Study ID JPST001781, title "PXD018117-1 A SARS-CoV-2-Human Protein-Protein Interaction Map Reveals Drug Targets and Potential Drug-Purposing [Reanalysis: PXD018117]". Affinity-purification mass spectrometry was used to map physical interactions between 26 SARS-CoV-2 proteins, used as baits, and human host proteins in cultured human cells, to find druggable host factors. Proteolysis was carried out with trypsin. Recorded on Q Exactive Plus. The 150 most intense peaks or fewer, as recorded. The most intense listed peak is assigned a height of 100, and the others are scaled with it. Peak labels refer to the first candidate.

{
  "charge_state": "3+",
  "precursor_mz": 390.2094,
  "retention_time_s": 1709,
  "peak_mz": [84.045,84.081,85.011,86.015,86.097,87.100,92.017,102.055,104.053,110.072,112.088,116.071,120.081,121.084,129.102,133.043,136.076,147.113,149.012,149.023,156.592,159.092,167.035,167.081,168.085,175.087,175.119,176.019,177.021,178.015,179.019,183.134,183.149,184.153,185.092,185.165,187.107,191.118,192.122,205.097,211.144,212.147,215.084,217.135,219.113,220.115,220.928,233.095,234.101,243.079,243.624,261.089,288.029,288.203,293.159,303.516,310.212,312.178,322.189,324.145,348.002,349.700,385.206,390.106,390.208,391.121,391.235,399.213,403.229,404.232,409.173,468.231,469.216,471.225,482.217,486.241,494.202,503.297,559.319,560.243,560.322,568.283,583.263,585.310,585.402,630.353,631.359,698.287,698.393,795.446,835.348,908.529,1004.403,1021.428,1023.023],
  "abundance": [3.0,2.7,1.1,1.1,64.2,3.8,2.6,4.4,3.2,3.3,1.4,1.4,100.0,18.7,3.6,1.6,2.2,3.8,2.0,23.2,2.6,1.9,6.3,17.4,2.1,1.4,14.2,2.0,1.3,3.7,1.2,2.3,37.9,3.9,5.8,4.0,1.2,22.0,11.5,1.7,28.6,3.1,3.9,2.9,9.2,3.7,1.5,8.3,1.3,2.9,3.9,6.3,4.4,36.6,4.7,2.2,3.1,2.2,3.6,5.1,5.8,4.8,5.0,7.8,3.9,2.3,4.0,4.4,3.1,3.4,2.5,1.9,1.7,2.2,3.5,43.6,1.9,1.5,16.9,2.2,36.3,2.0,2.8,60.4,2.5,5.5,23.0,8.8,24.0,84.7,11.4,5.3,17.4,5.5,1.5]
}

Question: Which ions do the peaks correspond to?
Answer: y(7) = 795.446, imm. L/I = 86.097, y(5) = 585.310, y(4) = 486.241, int. LP-CO = 183.149, int. LP = 211.144, y(6) = 698.393, y(1) = 175.119, a(2) = 233.095, b(2) = 261.089, y(8) = 908.529, y(6) 2+ = 349.700, y(5) 2+ = 293.159, y(3) = 399.213, a(1) = 102.055, int. LP-CO 13C = 184.153, prec 3+ = 390.208, y(4) 2+ = 243.624, imm. L/I 13C = 87.100, imm. H = 110.072, imm. M = 104.053, int. LP 13C = 212.147, int. PLV = 310.212, imm. E-H2O = 84.045, b(2)-H2O = 243.079, y(2) 2+ = 156.592, b(4) = 471.225, y(8) 3+ = 303.516, y(2) = 312.178, y(5)-NH3 = 568.283, y(4)-H2O = 468.231, y(4)-NH3 = 469.216, imm. R-NH3 = 112.088, a(2) 13C = 234.101, int. VS = 187.107

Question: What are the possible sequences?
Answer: EMLPLVSSHR, probability 99%